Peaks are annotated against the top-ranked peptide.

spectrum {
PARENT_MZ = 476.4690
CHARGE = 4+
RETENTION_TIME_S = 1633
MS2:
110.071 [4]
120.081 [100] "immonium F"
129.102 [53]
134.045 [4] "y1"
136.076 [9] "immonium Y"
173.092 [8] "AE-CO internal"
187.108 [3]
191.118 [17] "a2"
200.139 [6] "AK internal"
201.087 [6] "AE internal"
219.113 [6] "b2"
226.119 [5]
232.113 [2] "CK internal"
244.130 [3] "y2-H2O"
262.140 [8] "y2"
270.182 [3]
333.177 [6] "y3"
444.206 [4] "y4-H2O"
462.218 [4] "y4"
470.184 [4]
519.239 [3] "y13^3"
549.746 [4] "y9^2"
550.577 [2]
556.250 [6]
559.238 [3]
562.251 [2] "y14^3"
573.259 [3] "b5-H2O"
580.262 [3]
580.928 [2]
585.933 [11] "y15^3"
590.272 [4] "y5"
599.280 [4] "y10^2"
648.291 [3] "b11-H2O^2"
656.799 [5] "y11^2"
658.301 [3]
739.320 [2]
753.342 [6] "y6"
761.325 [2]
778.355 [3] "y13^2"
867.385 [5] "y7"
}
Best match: FAEDKDVCKNYQEAKD 99%
Chemical formula: C81H123N21O30S; Mass error: +0.2 ppm; Cleavages seen: 13 of 15; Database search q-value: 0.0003; Precursor neutral mass: 1901.847 Da; Residues whose order the peaks leave open: D4-K5, C8-K9

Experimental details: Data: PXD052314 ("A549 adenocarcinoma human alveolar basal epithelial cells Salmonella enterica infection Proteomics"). Species in the dataset: Escherichia coli and Homo sapiens. The sample: strain: A549; material: cells. Protease digestion: not performed. Peptides were fragmented with HCD and the spectra were recorded on Orbitrap Exploris 480.